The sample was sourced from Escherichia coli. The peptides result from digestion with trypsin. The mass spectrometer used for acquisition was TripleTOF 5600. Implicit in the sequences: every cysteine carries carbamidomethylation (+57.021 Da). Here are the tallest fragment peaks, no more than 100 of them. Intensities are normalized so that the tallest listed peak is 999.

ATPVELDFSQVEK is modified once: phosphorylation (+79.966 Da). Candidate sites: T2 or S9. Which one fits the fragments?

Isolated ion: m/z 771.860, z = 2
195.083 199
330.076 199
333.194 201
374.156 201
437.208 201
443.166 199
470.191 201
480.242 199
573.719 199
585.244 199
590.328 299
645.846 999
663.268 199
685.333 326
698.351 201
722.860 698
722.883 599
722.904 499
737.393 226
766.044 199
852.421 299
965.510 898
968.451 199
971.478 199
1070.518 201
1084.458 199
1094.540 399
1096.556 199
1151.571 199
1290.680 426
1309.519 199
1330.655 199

With the modification at T2, the peptide reads AT(ph)PVELDFSQVEK. T2 accounts for y11++ at 645.846, y8 at 965.510 and y11 at 1290.680, which S9 cannot do.

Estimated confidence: secure, 99%
Fragment matches: 590.328 = y5 | 645.846 = y11++ | 722.883 = precursor-H3PO4++ | 737.393 = y6 | 852.421 = y7 | 965.510 = y8 | 1070.518 = b10-H3PO4 | 1094.540 = y9 | 1290.680 = y11